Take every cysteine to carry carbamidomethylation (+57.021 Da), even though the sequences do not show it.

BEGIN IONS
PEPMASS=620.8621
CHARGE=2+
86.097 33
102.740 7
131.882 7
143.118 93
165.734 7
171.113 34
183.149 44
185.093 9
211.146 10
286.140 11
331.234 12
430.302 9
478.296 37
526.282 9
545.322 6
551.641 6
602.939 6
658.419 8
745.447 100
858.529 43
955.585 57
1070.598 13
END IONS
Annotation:
331.234	y3 +LAK
430.302	y4 +V
658.419	y6 +LD
745.447	y7 +S
858.529	y8 +L
955.585	y9 +P
478.296	y9^2
1070.598	y10 +D
171.113	b2 +GI
286.140	b3 +D
143.118	a2
183.149	internal PL-CO
211.146	internal PL
86.097	imm L/I
Plausible peptides:
1. GIDPLSLDVLAK, probability 0.99
Modified residues: none | Chemical formula: C56H97N13O18 | Mass error: +1.8 ppm | Bond coverage: 7 of 11 | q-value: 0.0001 | Stretches of unproven order: G1-I2, L7-D8, L10-K12

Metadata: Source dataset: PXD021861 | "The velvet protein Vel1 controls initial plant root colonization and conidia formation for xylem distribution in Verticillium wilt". The analysed material came from Verticillium dahliae JR2. Experimental condition: strain: JR2; material: mycelium; medium: potato dextrose medium; time: 72 h growth; extract: GFP-Trap affinity pull-down. Digested with trypsin. Instrument = Q Exactive HF. Multiply charged fragments may be listed at their singly charged m/z, since the data were charge-deconvoluted.